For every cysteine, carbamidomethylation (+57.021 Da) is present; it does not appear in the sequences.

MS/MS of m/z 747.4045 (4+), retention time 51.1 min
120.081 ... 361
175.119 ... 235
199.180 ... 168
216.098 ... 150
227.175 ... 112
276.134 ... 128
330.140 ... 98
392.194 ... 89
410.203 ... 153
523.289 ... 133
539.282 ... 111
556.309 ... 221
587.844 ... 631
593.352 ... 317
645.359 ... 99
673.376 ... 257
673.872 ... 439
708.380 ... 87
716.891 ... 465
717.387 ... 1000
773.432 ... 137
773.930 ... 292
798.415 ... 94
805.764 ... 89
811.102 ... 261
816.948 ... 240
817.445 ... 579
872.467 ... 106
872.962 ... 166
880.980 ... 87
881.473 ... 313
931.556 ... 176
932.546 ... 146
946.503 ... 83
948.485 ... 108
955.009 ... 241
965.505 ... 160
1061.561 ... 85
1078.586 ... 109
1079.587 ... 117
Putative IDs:
#1 LLSQNPPSQIFQSLSGN[Deamidated]SRPLQPLAHR: 0.95
Mods: deamidation on N17; Monoisotopic mass: 2985.5785 Da; Intensity explained: 82%; Bonds covered: 14 of 26; Measured neutral mass: 2985.589 Da
Fragment matches: 120.081 = Imm-F, 175.119 = y1+, 199.180 = a2+, 216.098 = internal SQ, 227.175 = b2+, 276.134 = internal FQ, 330.140 = internal SQN, 410.203 = internal PPSQ, 523.289 = internal PPSQI, 539.282 = b5-NH3+, 556.309 = b5+, 587.844 = y10++, 593.352 = y5+, 645.359 = y11++, 673.872 = y12++, 708.380 = y13-H2O++, 717.387 = y13++, 773.930 = y14++, 811.102 = y22+++, 817.445 = y15++, 872.467 = y16-H2O++, 872.962 = y16-NH3++, 881.473 = y16++, 931.556 = y8+, 946.503 = y17-NH3++, 948.485 = b9-NH3+, 955.009 = y17++, 965.505 = b9+, 1061.561 = b10-NH3+, 1078.586 = b10+, 1079.587 = b10+ isotope

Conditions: The biological material was derived from Homo sapiens. Digested with trypsin. The fragmentation method was HCD.